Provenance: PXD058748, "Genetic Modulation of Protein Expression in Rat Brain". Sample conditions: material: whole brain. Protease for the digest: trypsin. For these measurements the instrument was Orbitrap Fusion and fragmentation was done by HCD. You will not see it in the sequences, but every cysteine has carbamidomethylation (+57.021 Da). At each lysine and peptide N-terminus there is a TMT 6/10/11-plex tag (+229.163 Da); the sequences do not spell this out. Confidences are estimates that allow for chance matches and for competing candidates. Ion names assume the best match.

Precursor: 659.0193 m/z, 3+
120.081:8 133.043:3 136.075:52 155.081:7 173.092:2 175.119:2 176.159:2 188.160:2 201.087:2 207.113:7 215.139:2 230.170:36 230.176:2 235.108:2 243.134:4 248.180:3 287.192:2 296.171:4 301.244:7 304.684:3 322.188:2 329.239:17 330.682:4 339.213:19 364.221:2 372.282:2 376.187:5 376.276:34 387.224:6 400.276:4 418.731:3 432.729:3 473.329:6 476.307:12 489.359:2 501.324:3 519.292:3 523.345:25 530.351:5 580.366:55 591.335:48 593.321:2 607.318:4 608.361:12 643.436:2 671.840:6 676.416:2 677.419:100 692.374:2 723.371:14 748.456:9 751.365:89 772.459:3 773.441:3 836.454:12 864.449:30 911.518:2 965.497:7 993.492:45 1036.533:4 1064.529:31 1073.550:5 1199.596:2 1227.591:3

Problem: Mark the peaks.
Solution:
376.276 y1 +K
523.345 y2 +F
580.366 y3 +G
677.419 y4 +P
339.213 y4(2+)
748.456 y5 +A
911.518 y6 +Y
329.239 b1 +V
476.307 b2 +F
591.335 b3 +D
751.365 b4 +C
864.449 b5 +I
993.492 b6 +E
1064.529 b7 +A
1227.591 b8 +Y
301.244 a1
723.371 a4
836.454 a5
965.497 a6
1036.533 a7
1199.596 a8
155.081 int. PG
173.092 int. EA-CO
201.087 int. EA
207.113 int. AY-CO
215.139 int. IE-CO
235.108 int. AY
243.134 int. IE
120.081 imm. F
133.043 imm. C(cam)
136.075 imm. Y
230.170 cleaved tag

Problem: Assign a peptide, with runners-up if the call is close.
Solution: VFDCIEAYAPGFK
Estimated confidence: 0.99
Also possible: n/a
Likely also present: VMAGALEGDIFIGPK (3+, m/z 659.38): y2 473.329, y3 530.351, y4 643.436, b6 772.459, b9 1073.550